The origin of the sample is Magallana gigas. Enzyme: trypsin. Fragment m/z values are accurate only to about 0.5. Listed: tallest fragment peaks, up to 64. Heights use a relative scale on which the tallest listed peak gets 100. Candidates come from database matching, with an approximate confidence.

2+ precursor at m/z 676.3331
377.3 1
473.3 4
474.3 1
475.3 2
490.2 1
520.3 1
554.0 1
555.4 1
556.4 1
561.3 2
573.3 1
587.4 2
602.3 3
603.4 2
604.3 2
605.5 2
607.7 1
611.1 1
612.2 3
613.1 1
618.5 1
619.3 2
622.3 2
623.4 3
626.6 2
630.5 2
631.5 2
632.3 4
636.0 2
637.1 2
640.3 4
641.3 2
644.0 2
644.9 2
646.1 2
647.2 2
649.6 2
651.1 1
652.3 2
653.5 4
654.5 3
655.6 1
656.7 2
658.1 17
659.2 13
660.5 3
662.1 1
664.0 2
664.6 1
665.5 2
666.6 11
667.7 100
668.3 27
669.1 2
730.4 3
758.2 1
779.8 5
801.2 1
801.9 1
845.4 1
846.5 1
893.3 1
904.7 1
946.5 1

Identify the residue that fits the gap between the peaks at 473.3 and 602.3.
Between the peaks lies a gap of 129.0, matching glutamate (E), for which the residue mass is 129.0.

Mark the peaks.
473.3,y4
602.3,y5
730.4,y6
622.3,b5
667.7,precursor-H2O^2
474.3,y4 isotope

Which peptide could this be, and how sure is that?
#1 QNYTDKEGQLR | 99%

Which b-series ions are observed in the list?
b5.

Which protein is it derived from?
Carnitine O-acetyltransferase (A0A8W8L6K9), residues 128 to 138 (shared; other genes: 3).

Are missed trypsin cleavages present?
1, C-terminal to K6.